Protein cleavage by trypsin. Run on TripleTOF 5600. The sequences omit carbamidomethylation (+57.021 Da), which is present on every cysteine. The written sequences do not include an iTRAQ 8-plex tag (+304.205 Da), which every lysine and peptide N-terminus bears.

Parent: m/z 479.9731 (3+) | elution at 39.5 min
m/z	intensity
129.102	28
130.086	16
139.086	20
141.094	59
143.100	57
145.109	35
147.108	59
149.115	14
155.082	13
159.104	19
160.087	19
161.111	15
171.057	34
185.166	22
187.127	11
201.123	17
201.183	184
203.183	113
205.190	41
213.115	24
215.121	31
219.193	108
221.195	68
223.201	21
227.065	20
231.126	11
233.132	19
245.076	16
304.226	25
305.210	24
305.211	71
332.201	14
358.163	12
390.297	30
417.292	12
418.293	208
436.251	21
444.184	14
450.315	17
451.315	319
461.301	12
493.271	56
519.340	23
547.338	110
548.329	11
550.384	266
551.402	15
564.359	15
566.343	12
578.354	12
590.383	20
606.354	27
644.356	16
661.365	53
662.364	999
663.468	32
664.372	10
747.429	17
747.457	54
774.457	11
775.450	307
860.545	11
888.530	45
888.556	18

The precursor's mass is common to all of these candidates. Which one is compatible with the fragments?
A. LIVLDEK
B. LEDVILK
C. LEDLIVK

It is C, LEDLIVK. The b and y ions that match come to 2 for A, 4 for B and 8 for C.

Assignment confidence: 99%
Peak identities:
  227.065 int. ED-18
  245.076 int. ED
  305.211 intact tag
  390.297 a1
  418.293 b1
  451.315 y1
  519.340 a2
  547.338 b2
  550.384 y2
  644.356 b3-18
  662.364 b3
  663.468 y3
  747.457 a4
  775.450 b4
  888.530 b5